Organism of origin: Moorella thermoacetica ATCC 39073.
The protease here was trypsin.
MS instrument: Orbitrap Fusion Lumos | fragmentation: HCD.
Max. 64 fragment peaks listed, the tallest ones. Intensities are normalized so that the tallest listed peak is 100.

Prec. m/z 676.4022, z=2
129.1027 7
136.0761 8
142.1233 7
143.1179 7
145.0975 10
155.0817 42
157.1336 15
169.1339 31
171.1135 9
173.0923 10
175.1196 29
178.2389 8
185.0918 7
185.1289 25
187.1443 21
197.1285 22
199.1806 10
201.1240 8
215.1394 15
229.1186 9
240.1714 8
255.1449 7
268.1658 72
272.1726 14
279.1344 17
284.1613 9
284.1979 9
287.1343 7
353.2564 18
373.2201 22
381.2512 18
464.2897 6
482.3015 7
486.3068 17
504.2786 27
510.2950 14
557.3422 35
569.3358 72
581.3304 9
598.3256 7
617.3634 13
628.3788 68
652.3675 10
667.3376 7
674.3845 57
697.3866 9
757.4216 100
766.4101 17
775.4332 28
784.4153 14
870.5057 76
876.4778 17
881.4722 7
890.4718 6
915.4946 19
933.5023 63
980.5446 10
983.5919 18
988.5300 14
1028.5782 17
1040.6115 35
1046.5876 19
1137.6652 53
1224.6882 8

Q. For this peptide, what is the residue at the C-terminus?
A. Arginine, R.

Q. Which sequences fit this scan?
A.
#1 LTPGLLEAAITPR (99%)

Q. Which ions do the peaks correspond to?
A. int GL-CO (143.12); int PG (155.08); int AI-CO (157.13); int GL (171.11); y1 (175.12); int AI (185.13); a2 (187.14); b2-H2O (197.13); b2 (215.14); y2-NH3 (255.14); int PGL (268.17); y2 (272.17); a3 (284.20); y3 (373.22); int PGLL (381.25); b5-H2O (464.29); b5 (482.30); y4 (486.31); int PGLLE (510.30); y5 (557.34); y11^2 (569.34); int PGLLEA (581.33); y6 (628.38); y7 (757.42); y8 (870.51); y9 (983.59); y10 (1040.61); y11 (1137.67)

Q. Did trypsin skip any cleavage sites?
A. Zero missed sites.

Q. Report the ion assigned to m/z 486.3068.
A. The peak at m/z 486.3068 is assigned to y4, which represents the last 4 residues (ITPR), charge 1+.